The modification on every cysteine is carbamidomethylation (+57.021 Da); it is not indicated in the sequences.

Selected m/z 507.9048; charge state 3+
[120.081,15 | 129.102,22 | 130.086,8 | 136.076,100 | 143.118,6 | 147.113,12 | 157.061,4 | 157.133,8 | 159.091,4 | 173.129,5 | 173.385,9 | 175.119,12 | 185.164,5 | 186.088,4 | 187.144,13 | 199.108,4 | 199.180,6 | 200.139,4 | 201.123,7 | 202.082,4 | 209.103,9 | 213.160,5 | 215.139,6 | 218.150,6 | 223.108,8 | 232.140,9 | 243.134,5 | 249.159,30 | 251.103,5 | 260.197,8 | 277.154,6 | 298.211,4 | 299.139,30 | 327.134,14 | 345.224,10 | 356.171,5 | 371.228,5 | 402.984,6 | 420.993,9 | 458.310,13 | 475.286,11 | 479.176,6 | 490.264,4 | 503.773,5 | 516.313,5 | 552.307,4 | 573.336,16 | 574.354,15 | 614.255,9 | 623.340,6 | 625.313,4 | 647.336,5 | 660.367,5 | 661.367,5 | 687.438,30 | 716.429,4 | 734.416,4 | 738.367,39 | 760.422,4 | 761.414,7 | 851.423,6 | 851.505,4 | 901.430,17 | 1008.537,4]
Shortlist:
1. AHFEEM(ox)TSDLLGR | almost certain
Modifications: oxidation on M6
Molecular formula: C64H100N18O23S
Monoisotopic mass: 1520.6929 Da
Error: -0.2 ppm
Cleavages seen: 10 of 12
Order not shown by the fragments: A1-H2
Peak labels:
| m/z | ion |
|---|---|
| 573.336 | y(5) |
| 120.081 | imm. F |
| 458.310 | y(4) |
| 175.119 | y(1) |
| 345.224 | y(3) |
| 232.140 | y(2) |
| 209.103 | b(2) |
| 614.255 | b(5) |
| 761.414 | y(7) |
| 660.367 | y(6) |
| 356.171 | b(3) |

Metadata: Sample details: organism: human gut microbiota; material: fecal microbes (stool). The protein sample was treated with trypsin for digestion. The fragmentation method was HCD, and the measurements were made on Orbitrap Fusion.